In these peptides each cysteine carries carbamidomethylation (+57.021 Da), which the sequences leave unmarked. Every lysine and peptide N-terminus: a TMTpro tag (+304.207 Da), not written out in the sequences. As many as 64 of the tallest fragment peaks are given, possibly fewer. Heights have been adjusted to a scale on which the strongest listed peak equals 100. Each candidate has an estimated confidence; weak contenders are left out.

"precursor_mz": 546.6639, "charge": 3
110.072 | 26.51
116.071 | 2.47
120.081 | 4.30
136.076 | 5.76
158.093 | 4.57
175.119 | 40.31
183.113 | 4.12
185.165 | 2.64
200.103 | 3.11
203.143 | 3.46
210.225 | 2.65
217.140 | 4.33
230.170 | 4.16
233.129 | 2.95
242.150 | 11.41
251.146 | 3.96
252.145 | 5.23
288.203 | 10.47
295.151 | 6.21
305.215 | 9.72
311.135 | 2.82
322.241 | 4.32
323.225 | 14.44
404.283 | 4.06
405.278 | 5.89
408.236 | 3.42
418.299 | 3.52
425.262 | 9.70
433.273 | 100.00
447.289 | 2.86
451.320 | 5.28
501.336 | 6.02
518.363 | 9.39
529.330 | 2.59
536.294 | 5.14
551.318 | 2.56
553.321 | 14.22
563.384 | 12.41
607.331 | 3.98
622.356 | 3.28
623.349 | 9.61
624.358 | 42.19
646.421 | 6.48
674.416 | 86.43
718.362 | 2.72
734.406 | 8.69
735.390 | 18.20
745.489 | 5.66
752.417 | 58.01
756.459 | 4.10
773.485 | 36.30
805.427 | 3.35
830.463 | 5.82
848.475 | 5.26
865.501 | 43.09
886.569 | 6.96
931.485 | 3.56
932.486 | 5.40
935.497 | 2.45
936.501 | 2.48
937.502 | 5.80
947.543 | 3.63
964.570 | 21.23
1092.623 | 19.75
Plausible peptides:
1) QIQVLQAQLHR (0.99)
Monoisotopic mass: 1636.9698 Da; Intensity explained: 79%; Source protein: Sarcolemmal membrane-associated protein (SLMAP, A0A9F2QB94); Protein's organism: Python bivittatus; Order not shown by the fragments: L9-H10
Assignments: 110.072 (H immonium); 158.093 (y1-NH3); 175.119 (y1); 200.103 (internal QA); 242.150 (internal IQ); 295.151 (y2-NH3); 305.215 (cleaved tag); 405.278 (a1); 408.236 (y3-NH3); 425.262 (y3); 433.273 (b1); 518.363 (a2); 529.330 (b2-NH3); 536.294 (y4-NH3); 553.321 (y4); 607.331 (y5-NH3); 624.358 (y5); 646.421 (a3); 674.416 (b3); 735.390 (y6-NH3); 745.489 (a4); 752.417 (y6); 756.459 (b4-NH3); 773.485 (b4); 848.475 (y7-NH3); 865.501 (y7); 886.569 (b5); 947.543 (y8-NH3); 964.570 (y8); 1092.623 (y9)

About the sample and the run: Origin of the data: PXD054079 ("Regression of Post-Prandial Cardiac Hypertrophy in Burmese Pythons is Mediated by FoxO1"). The material is from Python bivittatus. Sample conditions: material: heart ventricle tissue; mixed: pooled feeding timepoints (TMT multiplex). The proteins were cleaved with trypsin. MS instrument: Q Exactive HF-X. These are deconvoluted peaks, so an ion of higher charge, the precursor included, can appear at its 1+ m/z.